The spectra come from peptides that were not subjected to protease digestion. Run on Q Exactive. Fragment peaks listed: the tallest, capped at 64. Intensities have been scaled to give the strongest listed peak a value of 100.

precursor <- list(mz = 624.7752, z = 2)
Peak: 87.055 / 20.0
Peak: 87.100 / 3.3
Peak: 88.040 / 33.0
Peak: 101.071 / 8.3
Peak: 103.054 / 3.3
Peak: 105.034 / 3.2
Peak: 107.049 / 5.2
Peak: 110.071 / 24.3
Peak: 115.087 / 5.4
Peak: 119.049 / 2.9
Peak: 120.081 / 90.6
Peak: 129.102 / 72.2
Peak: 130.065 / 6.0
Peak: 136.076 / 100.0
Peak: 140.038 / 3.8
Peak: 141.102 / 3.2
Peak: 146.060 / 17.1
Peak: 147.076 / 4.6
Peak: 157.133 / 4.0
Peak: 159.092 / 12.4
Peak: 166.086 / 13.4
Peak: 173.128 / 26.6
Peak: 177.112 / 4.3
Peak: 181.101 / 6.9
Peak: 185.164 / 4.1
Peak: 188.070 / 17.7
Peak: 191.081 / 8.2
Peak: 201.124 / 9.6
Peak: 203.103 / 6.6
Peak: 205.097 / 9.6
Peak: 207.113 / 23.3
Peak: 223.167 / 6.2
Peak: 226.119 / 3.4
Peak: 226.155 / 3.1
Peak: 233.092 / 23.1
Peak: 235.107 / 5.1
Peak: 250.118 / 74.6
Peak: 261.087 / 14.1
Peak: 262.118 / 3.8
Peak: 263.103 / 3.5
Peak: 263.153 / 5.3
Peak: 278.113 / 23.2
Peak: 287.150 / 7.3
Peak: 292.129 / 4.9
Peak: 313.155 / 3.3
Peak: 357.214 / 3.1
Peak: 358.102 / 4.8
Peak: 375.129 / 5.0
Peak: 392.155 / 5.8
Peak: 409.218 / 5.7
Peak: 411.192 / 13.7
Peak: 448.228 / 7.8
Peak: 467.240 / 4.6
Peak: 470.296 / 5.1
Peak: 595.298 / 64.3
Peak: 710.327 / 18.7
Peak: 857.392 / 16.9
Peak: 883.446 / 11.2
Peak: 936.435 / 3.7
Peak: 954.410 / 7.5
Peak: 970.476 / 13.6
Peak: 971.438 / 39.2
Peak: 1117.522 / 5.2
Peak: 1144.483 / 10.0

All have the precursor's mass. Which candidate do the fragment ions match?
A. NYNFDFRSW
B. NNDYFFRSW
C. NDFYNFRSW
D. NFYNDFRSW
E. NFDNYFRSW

NYNFDFRSW, option A.

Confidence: 99%
Interpreted peaks:
- Imm-Y, 136.076
- Imm-F, 120.081
- a2, 250.118
- y4, 595.298
- y7, 971.438
- Imm-D, 88.040
- b2, 278.113
- a1, 87.055
- y5, 710.327
- y6, 857.392
- b2-NH3, 261.087
- Imm-W, 159.092
- y1, 205.097
- y3, 448.228
- y7-NH3, 954.410
- b3, 392.155
- internal FD-CO, 235.107
- b3-NH3, 375.129
- y2, 292.129
- internal NF, 262.118
- internal FD, 263.103